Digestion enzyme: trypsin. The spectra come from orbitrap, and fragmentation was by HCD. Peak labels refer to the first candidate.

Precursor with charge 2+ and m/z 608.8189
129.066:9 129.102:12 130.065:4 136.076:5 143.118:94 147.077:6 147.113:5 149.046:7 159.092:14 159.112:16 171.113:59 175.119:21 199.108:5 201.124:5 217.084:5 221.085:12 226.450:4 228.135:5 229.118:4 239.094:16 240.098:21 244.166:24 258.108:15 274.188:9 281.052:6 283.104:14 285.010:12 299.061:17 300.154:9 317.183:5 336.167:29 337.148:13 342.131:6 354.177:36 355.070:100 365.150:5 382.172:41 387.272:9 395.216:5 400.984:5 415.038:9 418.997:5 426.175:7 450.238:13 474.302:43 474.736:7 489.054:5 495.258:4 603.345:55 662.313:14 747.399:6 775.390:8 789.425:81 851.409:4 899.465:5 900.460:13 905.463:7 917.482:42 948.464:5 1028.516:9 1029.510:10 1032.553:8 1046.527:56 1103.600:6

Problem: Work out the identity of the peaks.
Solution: 175.12 is y1; 274.19 is y2; 387.27 is y3; 474.30 is y4; 603.35 is y5; 789.43 is y6; 395.22 is y6++; 917.48 is y7; 1046.53 is y8; 171.11 is b2; 300.15 is b3; 899.47 is y7-H2O; 900.46 is y7-NH3; 450.24 is y7-H2O++; 1028.52 is y8-H2O; 143.12 is a2; 201.12 is int. SL; 217.08 is int. ES; 229.12 is int. VE; 240.10 is int. EQ-H2O; 258.11 is int. EQ; 159.09 is Imm-W

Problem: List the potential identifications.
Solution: AVEQWESLVR 0.99

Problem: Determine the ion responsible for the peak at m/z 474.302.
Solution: The peak at m/z 474.302 comes from y4, that is, the last 4 residues (SLVR), charge 1+.

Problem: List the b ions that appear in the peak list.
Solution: b2 and b3.

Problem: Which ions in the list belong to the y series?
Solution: y1, y2, y3, y4, y5, y6, y7 and y8.